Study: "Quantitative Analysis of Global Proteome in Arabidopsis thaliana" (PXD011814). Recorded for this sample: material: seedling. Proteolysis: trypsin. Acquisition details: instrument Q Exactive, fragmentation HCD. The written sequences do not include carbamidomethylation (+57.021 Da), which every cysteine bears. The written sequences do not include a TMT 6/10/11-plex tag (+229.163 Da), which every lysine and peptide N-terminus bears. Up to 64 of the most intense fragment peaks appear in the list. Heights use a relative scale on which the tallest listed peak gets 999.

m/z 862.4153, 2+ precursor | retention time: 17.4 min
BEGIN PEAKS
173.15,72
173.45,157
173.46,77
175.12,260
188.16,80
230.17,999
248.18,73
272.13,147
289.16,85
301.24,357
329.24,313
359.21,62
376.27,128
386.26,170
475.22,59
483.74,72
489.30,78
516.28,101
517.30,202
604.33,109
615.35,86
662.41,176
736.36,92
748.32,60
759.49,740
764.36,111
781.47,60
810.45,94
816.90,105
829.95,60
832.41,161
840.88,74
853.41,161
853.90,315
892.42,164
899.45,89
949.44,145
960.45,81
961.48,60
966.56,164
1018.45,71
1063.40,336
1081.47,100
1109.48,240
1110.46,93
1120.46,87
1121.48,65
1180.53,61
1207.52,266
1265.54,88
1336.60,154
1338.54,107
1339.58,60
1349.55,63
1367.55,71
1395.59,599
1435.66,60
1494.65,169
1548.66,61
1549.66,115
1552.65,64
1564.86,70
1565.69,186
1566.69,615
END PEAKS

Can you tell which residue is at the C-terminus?
It is arginine (R).

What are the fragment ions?
* 175.12 = y1
* 289.16 = y2
* 516.28 = y5
* 615.35 = y6
* 832.41 = y8
* 1207.52 = y11
* 1395.59 = y13
* 329.24 = b1
* 386.26 = b2
* 517.30 = b3
* 604.33 = b4
* 764.36 = b5
* 892.42 = b6
* 949.44 = b7
* 1109.48 = b8
* 1265.54 = b10
* 1336.60 = b11
* 1435.66 = b12
* 272.13 = y2-NH3
* 301.24 = a1
* 489.30 = a3
* 736.36 = a5
* 853.41 = precursor-H2O(2+)
* 853.90 = precursor-NH3(2+)
* 230.17 = cleaved tag

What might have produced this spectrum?
#1 VGMSCQGCVGAVNR (99%)

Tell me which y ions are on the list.
y1, y2, y5, y6, y8, y11 and y13.

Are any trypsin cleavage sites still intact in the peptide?
It has none.

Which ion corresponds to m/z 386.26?
m/z 386.26 = b2; the first 2 residues (VG), charge 1+.

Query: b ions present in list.
b1, b2, b3, b4, b5, b6, b7, b8, b10, b11 and b12.